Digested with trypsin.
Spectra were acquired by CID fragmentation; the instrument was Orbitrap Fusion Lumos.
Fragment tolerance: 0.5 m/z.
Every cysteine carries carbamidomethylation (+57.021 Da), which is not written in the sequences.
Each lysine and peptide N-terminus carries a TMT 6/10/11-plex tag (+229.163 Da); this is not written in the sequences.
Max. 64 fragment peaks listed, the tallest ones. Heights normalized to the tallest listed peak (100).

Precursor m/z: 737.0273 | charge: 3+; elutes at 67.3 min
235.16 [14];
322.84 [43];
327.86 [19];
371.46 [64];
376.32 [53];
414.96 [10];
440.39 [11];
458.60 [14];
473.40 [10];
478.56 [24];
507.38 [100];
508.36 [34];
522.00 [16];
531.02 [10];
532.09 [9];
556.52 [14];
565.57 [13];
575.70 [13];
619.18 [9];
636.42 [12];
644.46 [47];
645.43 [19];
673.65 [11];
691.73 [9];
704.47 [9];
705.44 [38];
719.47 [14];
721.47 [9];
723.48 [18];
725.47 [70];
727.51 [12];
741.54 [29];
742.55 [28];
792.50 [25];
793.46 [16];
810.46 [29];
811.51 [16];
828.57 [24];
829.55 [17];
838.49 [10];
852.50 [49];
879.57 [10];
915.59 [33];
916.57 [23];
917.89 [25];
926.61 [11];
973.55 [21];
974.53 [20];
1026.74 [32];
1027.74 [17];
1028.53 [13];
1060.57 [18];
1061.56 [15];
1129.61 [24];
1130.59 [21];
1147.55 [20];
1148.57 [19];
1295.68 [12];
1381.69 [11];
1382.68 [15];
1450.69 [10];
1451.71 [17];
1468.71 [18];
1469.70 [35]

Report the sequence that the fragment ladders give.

Precursor at m/z 737.0273 and 3+, hence neutral mass 2208.060 Da.

y series (read from the C-terminus; start 19.018, water plus a proton):
y1 376.32: +357.30 = K(+229.16)
y2 507.38: +131.06 = M
y3 644.46: +137.08 = H
y4 741.54: +97.08 = P
y5 828.57: +87.03 = S
y6 915.59: +87.02 = S
Last y -> MH+ (whole peptide): 1293.48 = residues left unassigned

Starting from a proton (1.007), the b series reads from the N-terminus:
b2 473.40: +472.39 = a gap that fits D + Q, or E + N, or G + W, or R + S, after taking off the terminal +229.16 (order open)
b3 636.42: +163.02 = Y
b5 810.46: +174.04 = tentatively S + S
b6 973.55: +163.09 = Y
b7 1060.57: +87.02 = S
b8 1147.55: +86.98 = S
b10 1381.69: +234.14 = a gap that fits A + Y, or F + S, or H + P, or M(+15.99) + S (order open)
b11 1468.71: +87.02 = S

Across the two ladders, b 1147.55 to the complement of y 915.59: 146.93 = F

These singly charged ions give only part of the sequence: <gap 472.39>Y<gap 174.04>YSSFSSPHMK.

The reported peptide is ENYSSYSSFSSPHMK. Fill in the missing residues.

472.39 = (+229.16)-EN (calculated 472.248)
174.04 = SS (calculated 174.064)
Whole peptide: calculated 2208.056 Da, measured 2208.060.

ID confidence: almost certain
Annotated peaks: 322.84 y3²⁺, 371.46 y4²⁺, 376.32 y1, 414.96 y5²⁺, 458.60 y6²⁺, 473.40 b2, 507.38 y2, 508.36 y2+i, 522.00 b7-H2O²⁺, 531.02 b7²⁺, 565.57 b8-H2O²⁺, 575.70 y8²⁺, 619.18 y9²⁺, 636.42 b3, 644.46 y3, 645.43 y3+i, 705.44 b4-H2O, 723.48 b4 or y4-H2O, 741.54 y4, 792.50 b5-H2O, 810.46 b5, 828.57 y5, 915.59 y6, 916.57 y6+i, 973.55 b6, 1060.57 b7, 1129.61 b8-H2O, 1130.59 b8-H2O+i, 1147.55 b8, 1381.69 b10, 1450.69 b11-H2O, 1451.71 b11-NH3, 1468.71 b11